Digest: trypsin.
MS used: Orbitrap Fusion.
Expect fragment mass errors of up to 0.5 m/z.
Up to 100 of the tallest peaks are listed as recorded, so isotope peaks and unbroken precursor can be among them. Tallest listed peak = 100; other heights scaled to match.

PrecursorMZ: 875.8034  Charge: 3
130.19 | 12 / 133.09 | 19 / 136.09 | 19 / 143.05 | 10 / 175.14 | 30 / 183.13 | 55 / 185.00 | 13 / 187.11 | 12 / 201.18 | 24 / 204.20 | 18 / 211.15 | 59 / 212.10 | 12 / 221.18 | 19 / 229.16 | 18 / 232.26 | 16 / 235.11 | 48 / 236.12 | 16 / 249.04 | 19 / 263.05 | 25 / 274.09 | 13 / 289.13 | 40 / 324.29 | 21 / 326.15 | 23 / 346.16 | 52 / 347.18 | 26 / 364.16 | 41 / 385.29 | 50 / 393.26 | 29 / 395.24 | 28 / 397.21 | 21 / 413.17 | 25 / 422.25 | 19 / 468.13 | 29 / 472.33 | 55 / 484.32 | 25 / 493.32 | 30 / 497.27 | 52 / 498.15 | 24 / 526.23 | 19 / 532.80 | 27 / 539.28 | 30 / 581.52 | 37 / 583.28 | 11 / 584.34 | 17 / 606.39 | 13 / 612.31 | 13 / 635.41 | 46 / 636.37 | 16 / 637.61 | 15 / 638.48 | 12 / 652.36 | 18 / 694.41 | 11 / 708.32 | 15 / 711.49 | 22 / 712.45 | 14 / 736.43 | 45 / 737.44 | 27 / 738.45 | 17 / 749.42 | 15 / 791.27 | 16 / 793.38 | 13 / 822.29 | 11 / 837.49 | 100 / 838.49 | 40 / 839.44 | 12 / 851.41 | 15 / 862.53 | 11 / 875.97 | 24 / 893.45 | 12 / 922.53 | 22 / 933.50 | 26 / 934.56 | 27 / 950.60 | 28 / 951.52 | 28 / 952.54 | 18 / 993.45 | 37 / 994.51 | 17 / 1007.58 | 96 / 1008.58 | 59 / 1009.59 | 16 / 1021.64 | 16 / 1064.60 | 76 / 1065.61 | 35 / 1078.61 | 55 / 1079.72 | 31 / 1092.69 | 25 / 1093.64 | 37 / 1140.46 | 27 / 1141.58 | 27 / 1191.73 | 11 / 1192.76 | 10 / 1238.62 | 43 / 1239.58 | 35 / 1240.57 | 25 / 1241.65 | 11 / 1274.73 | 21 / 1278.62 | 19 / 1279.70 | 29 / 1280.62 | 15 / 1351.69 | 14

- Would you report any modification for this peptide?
  Yes. Present: carbamidomethylation on C15.

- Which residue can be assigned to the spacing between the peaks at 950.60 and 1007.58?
  Between the peaks lies a gap of 56.98, matching glycine (G), for which the residue mass is 57.02.

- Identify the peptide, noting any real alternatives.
  IPDSLPLDAAAPLLC[Carbamidomethyl]AGITTYSPLR, probability 0.99

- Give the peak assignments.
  {"136.09": "imm Y", "175.14": "y1", "183.13": "a2", "211.15": "b2", "326.15": "b3", "385.29": "y3", "395.24": "b4-H2O", "413.17": "b4", "472.33": "y4", "526.23": "b5", "581.52": "b12(2+)", "635.41": "y5", "636.37": "y5 iso1", "694.41": "b14(2+)", "736.43": "y6 or b7", "837.49": "y7", "851.41": "b8", "922.53": "b9", "933.50": "y8-NH3", "950.60": "y8", "1007.58": "y9", "1008.58": "y9 iso1", "1064.60": "b11", "1065.61": "b11 iso1", "1078.61": "y10", "1079.72": "y10 iso1", "1238.62": "y11", "1239.58": "y11 iso1", "1274.73": "b13", "1351.69": "y12"}

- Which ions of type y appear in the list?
  y1, y3, y4, y5, y7, y8, y9, y10, y11 and y12.